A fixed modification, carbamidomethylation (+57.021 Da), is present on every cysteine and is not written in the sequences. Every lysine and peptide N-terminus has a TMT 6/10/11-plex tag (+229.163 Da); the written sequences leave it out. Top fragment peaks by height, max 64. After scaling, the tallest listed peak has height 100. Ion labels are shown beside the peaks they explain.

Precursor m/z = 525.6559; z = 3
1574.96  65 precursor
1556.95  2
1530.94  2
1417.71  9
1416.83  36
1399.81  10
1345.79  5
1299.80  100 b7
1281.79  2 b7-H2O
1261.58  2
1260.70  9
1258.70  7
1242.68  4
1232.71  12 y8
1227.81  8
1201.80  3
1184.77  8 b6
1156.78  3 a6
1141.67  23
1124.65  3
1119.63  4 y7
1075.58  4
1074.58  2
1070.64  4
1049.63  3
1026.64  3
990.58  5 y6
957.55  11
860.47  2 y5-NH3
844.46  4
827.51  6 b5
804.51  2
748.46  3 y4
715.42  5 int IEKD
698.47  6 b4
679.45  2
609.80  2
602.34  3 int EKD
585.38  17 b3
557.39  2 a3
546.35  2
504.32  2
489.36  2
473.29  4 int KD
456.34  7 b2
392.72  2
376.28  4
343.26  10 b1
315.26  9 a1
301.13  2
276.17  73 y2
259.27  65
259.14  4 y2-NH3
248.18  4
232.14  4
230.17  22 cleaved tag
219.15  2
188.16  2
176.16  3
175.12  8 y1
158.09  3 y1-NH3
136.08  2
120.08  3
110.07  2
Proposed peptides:
1. ILEIEKDTR - 0.99
Mods: only the fixed ones
Elemental formula: C64[13C]8H125N15[15N]2O21
Matched intensity: 60%
Taxon: Bacillus subtilis
Measured neutral mass: 1573.946 Da
Residues whose order the peaks leave open: none

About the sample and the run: Derived from Bacillus subtilis PY79. Recorded for this sample: strain: PY79; material: mature spores; extract: high pH reversed-phase peptide fraction; fraction: 4. The proteins were cleaved with trypsin. The spectra were recorded on Orbitrap Fusion.